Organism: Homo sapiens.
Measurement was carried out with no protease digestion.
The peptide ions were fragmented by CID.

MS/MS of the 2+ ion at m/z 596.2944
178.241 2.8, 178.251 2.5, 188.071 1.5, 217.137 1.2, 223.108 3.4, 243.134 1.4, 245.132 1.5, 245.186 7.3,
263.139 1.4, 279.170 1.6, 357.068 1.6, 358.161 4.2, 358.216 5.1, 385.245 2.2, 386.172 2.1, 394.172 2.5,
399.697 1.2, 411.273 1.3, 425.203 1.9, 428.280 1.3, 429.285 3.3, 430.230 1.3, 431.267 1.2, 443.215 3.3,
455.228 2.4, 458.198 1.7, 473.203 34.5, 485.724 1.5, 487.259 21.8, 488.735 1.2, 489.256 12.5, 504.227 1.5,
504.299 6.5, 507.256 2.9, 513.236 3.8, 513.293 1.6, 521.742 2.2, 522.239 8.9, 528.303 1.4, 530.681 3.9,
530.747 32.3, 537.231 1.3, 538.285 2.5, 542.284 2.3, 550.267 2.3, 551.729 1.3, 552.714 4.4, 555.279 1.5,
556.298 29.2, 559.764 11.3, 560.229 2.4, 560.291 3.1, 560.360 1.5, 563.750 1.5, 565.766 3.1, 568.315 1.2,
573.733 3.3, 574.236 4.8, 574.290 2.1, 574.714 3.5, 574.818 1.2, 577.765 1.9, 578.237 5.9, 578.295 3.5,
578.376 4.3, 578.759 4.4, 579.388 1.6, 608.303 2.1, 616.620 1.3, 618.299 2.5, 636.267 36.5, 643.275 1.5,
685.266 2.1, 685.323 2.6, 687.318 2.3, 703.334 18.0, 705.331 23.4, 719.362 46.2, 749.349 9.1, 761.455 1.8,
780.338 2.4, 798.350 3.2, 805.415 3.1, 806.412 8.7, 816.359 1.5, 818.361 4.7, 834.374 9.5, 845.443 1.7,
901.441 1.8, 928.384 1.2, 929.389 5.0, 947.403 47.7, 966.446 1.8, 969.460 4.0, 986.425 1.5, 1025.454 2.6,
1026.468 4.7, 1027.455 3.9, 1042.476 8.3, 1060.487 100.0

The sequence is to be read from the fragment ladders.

The precursor at m/z 596.2944, charge 2+, has a neutral mass of 1190.574 Da.

y series from the C-terminal end, starting value H2O + H+ (19.018):
y2 245.186: +226.168 = tentatively L/I + L/I
y4 489.256: +244.070 = possibly D + E, or M(+15.99) + P
y5 618.299: +129.043 = E
y6 705.331: +87.032 = S
y7 834.374: +129.043 = E
Between the last y ion and the whole peptide (MH+): 357.21 = a stretch that the mass alone does not identify

b ions read from the N-terminal end; the starting point is a proton (1.007):
b2 245.132: +244.125 = possibly F + P, or L/I + M
b3 358.216: +113.084 = L/I
b4 487.259: +129.043 = E
b5 574.290: +87.031 = S
b6 703.334: +129.044 = E
b7 818.361: +115.027 = D
b8 947.403: +129.042 = E
b9 1060.487: +113.084 = L/I
From the final b ion to the full peptide (MH+, water subtracted): 113.08 = L/I

From these steps alone: [gap 244.125]LESEDELL. L stands for leucine or isoleucine, which have the same mass.

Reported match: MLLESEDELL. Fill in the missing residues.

244.125: ML, 244.125 by calculation
Total: 1190.574 Da calculated, 1190.574 Da from the precursor.

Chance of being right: 0.99
Annotation: 1060.49: b9, 947.40: b8, 705.33: y6, 487.26: b4, 703.33: b6, 489.26: y4, 834.37: y7, 1042.48: b9-H2O, 245.19: y2, 358.22: b3, 929.39: b8-H2O, 818.36: b7, 358.16: internal-DEL, 685.32: b6-H2O, 618.30: y5, 687.32: y6-H2O, 574.29: b5, 245.13: b2, 816.36: y7-H2O, 243.13: internal-LE, 217.14: a2